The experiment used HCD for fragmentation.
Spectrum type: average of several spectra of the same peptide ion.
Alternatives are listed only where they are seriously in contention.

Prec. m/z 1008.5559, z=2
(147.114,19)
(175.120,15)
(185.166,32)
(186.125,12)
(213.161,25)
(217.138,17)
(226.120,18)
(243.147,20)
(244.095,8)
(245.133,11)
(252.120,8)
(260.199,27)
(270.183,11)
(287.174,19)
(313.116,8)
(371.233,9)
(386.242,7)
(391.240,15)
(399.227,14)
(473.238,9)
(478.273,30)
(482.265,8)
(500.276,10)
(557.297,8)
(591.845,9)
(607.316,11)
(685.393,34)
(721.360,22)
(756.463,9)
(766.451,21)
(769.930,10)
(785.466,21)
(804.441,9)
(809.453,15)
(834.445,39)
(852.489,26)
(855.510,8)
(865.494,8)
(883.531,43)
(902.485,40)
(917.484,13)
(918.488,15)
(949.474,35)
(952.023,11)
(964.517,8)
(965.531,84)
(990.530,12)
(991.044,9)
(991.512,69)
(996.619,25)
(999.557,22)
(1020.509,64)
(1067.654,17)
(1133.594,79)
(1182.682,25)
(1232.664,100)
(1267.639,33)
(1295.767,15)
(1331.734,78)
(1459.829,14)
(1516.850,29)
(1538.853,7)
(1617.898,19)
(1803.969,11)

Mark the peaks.
147.114 y1, 185.166 a2, 186.125 int GK, 213.161 b2, 217.138 int ML-CO, 244.095 int NE, 245.133 int ML, 260.199 y2, 270.183 b3, 287.174 int TGK, 371.233 a4, 386.242 int TGKV, 391.240 y3, 399.227 b4, 478.273 y4, 482.265 b5-H2O, 500.276 b5, 557.297 b6, 591.845 b12++, 607.316 y5, 685.393 b7, 721.360 y6, 766.451 b8-H2O, 769.930 b15++, 804.441 b16-H2O++, 809.453 y15++, 834.445 y7, 883.531 b9, 902.485 y17++, 949.474 y8, 952.023 y18++, 996.619 b10, 999.557 p-H2O++, 1020.509 y9, 1067.654 b11, 1133.594 y10, 1182.682 b12, 1232.664 y11, 1295.767 b13, 1331.734 y12, 1459.829 y13, 1516.850 y14, 1538.853 b15, 1617.898 y15, 1803.969 y17

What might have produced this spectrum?
LVGETGKVVLADINESMLK
Posterior probability: 0.99
Alternative assignments: none close

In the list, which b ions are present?
b2, b3, b4, b5, b6, b7, b9, b10, b11, b12, b13 and b15.